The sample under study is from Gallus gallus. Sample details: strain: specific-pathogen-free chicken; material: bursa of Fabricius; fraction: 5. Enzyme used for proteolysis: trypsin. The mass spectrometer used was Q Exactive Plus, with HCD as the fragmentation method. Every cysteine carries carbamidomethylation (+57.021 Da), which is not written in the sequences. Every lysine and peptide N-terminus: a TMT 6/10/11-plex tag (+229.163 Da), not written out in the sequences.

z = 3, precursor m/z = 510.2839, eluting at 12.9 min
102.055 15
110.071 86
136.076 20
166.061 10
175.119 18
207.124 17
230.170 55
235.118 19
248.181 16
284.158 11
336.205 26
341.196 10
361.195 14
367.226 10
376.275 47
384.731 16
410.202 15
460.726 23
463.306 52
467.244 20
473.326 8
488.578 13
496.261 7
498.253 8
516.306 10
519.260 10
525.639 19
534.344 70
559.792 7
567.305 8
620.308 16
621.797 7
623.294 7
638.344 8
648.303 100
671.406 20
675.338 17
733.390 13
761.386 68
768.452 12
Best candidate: DSSELPHASK, probability 0.99
Calculated monoisotopic mass: 1527.8299 Da
Intensity explained: 70%
Cleavages seen: 7 of 9
Protein match: phosphatidylinositol-3,4,5-trisphosphate 5-phosphatase (INPP5D, A0A8V0ZTL7)
Taxon: Gallus gallus
Neutral mass: 1527.830 Da
Stretches of unproven order: D1-S3
Assignments: 648.30 b4, 110.07 immonium H, 534.34 y3, 761.39 b5, 230.17 intact tag, 463.31 y2, 376.28 y1, 336.21 y4^2, 671.41 y4, 235.12 internal PH, 207.12 internal PH-CO, 620.31 a4, 384.73 y5^2, 102.06 immonium E, 733.39 a5, 768.45 y5, 519.26 b3, 498.25 b7^2